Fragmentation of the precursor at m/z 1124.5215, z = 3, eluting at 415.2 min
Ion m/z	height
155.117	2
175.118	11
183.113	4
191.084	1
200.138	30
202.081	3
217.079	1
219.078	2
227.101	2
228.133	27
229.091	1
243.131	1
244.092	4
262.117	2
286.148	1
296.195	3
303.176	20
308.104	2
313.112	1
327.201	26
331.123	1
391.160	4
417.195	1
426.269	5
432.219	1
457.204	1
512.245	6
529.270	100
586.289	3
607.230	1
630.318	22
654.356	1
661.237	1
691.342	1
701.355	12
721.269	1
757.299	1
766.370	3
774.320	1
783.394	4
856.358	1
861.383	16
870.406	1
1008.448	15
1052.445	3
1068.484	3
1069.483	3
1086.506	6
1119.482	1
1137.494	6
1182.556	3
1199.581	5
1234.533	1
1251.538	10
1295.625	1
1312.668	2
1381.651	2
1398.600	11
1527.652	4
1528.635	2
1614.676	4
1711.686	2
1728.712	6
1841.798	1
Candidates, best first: {"NIVVNNESSEIISMLNSEFNEFC(+57.02)ATPEQR": 0.99}
Calculated monoisotopic mass: 3370.5446 Da; Mass error: -0.6 ppm; Explained intensity: 93%; Bond coverage: 23 of 28; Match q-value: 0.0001; Observed mass: 3370.543 Da; Order taken from the database: N1-I2, S8-E10, S13-M14
Matched peaks: 175.12 y1, 191.08 int(SM-CO), 200.14 a2, 202.08 int(NS), 217.08 int(ES), 219.08 int(SM), 227.10 int(PE), 228.13 b2, 229.09 int(NN), 243.13 int(EI), 244.09 int(NE), 262.12 int(FN), 286.15 y2-NH3, 303.18 y2, 308.10 int(FC(+57.02)), 313.11 int(NES-H2O), 327.20 b3, 331.12 int(NES), 391.16 int(EFN), 417.20 int(SSEI), 426.27 b4, 432.22 y3, 457.20 int(VNNE), 512.25 y4-NH3, 529.27 y4, 630.32 y5, 654.36 b6, 701.36 y6, 766.37 b7-NH3, 783.39 b7, 856.36 y14-NH3++, 861.38 y7, 1008.45 y8, 1068.48 b10-H2O, 1069.48 b10-NH3, 1086.51 b10, 1119.48 y9-H2O, 1137.49 y9, 1182.56 b11-NH3, 1199.58 b11, 1251.54 y10, 1312.67 b12, 1398.60 y11, 1527.65 y12, 1614.68 y13, 1711.69 y14-NH3, 1728.71 y14, 1841.80 y15

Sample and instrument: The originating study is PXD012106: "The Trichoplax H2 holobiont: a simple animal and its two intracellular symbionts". Biological source: Trichoplax sp. H2. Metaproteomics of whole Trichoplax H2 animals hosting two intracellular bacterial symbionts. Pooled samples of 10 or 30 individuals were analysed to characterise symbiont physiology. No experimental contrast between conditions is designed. Sample details: material: whole animals. The proteins underwent trypsin digestion. Mass spectrometer: Q Exactive. Fragmentation method: HCD.